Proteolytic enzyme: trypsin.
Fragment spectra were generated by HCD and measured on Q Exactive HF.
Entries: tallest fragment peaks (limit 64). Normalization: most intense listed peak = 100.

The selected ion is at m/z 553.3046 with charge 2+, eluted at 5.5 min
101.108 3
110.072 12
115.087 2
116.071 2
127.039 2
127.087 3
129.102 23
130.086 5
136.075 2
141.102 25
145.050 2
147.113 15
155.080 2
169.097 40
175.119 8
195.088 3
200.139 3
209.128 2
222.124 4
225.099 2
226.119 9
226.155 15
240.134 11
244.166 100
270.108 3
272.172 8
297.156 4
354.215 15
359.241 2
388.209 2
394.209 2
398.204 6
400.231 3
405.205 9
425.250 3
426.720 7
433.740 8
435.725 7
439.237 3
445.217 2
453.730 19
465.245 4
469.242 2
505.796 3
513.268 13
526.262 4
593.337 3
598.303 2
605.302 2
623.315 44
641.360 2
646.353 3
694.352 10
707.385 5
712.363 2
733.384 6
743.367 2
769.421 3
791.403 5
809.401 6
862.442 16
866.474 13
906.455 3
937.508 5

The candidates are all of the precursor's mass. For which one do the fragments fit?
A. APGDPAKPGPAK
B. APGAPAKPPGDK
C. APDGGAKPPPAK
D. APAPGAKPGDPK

The answer is D, APAPGAKPGDPK. Matched fragment ions of the b and y series: 5 for A, 10 for B, 5 for C and 14 for D.

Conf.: 0.99
Explained peaks:
ion	m/z
immonium K	101.108
internal PG-CO	127.087
y1-H2O	129.102
y1-NH3	130.086
a2	141.102
y1	147.113
internal PG	155.080
b2	169.097
internal AK	200.139
b3-H2O	222.124
internal APG	226.119
y2-H2O	226.155
b3	240.134
y2	244.166
internal PGD	270.108
internal APGA	297.156
internal PGAK	354.215
b5	394.209
y4-H2O	398.204
y9^2	433.740
b6	465.245
y5	513.268
b7	593.337
y6	641.360
y8	769.421
b10	862.442
y9	866.474
y10	937.508